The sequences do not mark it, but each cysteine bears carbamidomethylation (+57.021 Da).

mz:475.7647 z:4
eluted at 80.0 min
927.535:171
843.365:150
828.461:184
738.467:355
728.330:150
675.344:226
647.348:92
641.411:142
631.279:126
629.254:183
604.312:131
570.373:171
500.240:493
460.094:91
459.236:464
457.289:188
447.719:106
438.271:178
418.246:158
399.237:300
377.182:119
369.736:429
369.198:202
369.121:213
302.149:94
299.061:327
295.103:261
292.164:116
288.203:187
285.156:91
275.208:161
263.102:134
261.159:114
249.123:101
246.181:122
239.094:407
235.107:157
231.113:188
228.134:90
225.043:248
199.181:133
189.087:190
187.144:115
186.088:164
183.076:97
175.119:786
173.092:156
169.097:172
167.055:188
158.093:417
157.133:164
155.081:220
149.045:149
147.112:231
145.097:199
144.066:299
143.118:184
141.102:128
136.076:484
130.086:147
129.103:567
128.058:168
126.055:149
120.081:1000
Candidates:
1) KAFAEGAINAVNYIYKK: very strong
Mods: none
Precursor error: +2.2 ppm
Intensity explained: 27%
Bond coverage: 8 of 16
Neutral mass: 1899.030 Da
Fragment ions:
y1 +K: 147.112
y2 +K: 275.208
y3 +Y: 438.271
y6 +NYI: 828.461
y7 +V: 927.535
b4: 418.246
b6 +EG: 604.312
b7 +A: 675.344
y1-H2O: 129.103
y1-NH3: 130.086
a7: 647.348
int NAV: 285.156
int VNY: 377.182
imm(F): 120.081
imm(Y): 136.076

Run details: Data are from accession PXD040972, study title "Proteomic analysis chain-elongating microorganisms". The peptides come from proteins digested with trypsin. Mass spectrometer: Q Exactive. Fragmentation method: HCD.